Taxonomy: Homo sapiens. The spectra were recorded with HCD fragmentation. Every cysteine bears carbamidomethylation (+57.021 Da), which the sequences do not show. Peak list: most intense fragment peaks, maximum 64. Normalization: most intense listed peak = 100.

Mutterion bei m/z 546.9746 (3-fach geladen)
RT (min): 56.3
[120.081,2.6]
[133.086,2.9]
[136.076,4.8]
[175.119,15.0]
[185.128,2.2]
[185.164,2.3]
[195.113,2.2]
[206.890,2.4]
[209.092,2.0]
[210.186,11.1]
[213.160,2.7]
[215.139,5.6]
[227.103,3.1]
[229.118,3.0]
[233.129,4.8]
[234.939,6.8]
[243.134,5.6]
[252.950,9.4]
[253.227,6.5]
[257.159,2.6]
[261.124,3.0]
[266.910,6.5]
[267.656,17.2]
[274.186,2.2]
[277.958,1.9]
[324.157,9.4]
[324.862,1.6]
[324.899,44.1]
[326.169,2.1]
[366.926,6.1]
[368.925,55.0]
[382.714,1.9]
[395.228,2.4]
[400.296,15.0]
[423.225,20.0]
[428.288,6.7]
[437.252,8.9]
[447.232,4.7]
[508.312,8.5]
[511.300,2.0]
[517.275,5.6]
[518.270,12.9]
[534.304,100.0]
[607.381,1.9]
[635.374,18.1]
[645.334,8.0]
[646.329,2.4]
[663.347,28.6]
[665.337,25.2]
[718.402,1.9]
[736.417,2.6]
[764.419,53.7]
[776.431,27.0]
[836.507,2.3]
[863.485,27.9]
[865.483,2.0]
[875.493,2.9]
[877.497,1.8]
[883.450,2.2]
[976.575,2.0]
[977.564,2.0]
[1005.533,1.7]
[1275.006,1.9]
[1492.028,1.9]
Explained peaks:
175.119: y1 +R
274.186: y2 +V
437.252: y3 +Y
534.304: y4 +P
267.656: y4++
663.347: y5 +E
776.431: y6 +L
875.493: y7 +V
195.113: b2 +PP
324.157: b3 +E
423.225: b4 +V
635.374: b6 +IV
764.419: b7 +E
863.485: b8 +V
976.575: b9 +L
257.159: y2-NH3
517.275: y4-NH3
645.334: y5-H2O
395.228: a4
607.381: a6
185.164: internal VI-CO
209.092: internal PE-H2O
213.160: internal VI
215.139: internal LE-CO
227.103: internal PE
229.118: internal EV
233.129: internal PY-CO
243.134: internal LE
261.124: internal PY
326.169: internal PEV
136.076: immonium Y
Best candidate: PPEVIVEVLEPYVR (confidence 99%)
Modified residues: none
Chemical formula: C77H123N17O22
Calculated mass: 1637.9029 Da
Share of listed intensity explained: 60%
Source protein: RNA-binding protein 6 (RBM6, P78332)
Position in protein: 668-681
Taxon: Homo sapiens
Measured neutral mass: 1637.902 Da
Residues whose order the peaks leave open: I5-V6